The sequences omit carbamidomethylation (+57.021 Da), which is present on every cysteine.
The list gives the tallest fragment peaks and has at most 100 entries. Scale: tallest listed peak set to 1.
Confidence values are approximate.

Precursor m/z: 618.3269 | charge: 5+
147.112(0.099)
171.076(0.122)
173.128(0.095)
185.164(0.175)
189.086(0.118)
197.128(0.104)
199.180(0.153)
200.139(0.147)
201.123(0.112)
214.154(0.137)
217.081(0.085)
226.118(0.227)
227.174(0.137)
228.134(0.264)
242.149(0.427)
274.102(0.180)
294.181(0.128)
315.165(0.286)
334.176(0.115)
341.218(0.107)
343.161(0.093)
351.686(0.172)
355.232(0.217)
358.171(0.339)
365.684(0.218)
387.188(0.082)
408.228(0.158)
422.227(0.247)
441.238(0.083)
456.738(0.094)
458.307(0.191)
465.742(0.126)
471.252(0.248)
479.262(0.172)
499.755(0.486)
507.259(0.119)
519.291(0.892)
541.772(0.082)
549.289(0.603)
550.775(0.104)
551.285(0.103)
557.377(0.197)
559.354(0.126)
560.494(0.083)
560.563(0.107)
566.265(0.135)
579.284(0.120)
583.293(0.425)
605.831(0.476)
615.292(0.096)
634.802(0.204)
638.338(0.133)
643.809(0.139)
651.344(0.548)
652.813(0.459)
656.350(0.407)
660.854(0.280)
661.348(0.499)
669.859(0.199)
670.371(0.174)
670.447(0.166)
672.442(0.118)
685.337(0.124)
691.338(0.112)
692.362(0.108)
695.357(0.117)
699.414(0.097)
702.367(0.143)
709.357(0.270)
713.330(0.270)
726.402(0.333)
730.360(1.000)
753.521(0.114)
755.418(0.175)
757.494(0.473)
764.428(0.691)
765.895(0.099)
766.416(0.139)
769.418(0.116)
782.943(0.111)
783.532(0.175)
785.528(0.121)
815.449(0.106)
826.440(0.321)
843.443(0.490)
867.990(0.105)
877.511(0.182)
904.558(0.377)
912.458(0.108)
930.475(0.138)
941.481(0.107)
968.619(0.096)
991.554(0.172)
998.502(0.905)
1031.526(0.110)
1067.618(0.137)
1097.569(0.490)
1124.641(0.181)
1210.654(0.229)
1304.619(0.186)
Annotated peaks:
y(1) 147.112
int SEG 274.102
y(2) 294.181
int QLV 341.218
int VGDA 343.161
int ILQ 355.232
int SEGL 387.188
y(9)^2+ 499.755
y(4) 519.291
y(10)^2+ 549.289
y(11)^2+ 605.831
y(5) 656.350
y(12)-18^2+ 660.854
y(12)-17^2+ 661.348
y(12)^2+ 669.859
y(13)^2+ 726.402
y(6) 755.418
y(14)^2+ 782.943
y(16)^2+ 867.990
b(17)-18^2+ 930.475
y(8) 941.481
y(9) 998.502
y(10) 1097.569
y(11) 1210.654
Assignment: [Acetyl]-M[Oxidation]RQSGAFLSTSEGLILQLVGDAVHPQFK, 0.90
Modified residues: acetylation on the N-terminus and oxidation on M1 | Intensity explained: 33% | Species: Homo sapiens | Precursor neutral mass: 3086.598 Da

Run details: The sample comes from Homo sapiens. The peptides result from digestion with trypsin. Method used for fragmentation: HCD.